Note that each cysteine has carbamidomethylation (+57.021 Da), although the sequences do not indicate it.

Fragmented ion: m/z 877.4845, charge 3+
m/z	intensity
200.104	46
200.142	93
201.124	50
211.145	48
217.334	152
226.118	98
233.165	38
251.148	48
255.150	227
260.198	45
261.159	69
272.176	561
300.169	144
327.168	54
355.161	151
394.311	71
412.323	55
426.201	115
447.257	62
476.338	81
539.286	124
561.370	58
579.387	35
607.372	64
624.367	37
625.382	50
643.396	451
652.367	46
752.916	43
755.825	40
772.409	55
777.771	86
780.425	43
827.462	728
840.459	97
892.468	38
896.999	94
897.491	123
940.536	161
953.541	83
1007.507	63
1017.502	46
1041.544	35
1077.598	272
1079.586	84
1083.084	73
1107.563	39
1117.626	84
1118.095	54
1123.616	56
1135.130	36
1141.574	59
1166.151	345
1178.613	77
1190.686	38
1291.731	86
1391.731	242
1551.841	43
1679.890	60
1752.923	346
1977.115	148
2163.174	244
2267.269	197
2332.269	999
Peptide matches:
- WLPAGEALLQM[Oxidation]ITIHLPSPVTAQK | 99%
Modified residues: oxidation on M11
Calculated mass: 2629.4302 Da
Matched intensity: 47%
Bonds covered: 14 of 23
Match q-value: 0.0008
Species: Danio rerio
Measured neutral mass: 2629.432 Da
Order taken from the database: W1-L2, G5-E6, M11-I12, P17-V20, T21-K24
Interpreted peaks: {"447.257": "y4", "827.462": "y8", "940.536": "y9", "1077.598": "y10", "1190.686": "y11", "1291.731": "y12", "1551.841": "y14", "1679.890": "y15", "840.459": "y15++", "896.999": "y16++", "953.541": "y17++", "1977.115": "y18", "2163.174": "y20", "1117.626": "y21++", "1166.151": "y22++", "300.169": "b2", "1079.586": "b10", "2267.269": "y22-CH4SO", "272.176": "a2", "200.104": "AQ internal", "201.124": "VT internal", "211.145": "LP internal", "226.118": "PAG internal", "251.148": "IH internal", "355.161": "PAGE internal"}

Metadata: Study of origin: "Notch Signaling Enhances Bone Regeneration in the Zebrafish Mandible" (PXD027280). Species of origin: Danio rerio. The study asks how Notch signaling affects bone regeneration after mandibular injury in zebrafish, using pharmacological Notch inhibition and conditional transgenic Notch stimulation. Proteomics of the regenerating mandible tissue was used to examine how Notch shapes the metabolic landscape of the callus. Recorded for this sample: material: regenerating mandible tissue. The peptides come from proteins digested with trypsin. Instrument for these spectra: Q Exactive HF. Peaks come from MaxQuant's processed lists, in which most multiply charged fragments are given as 1+.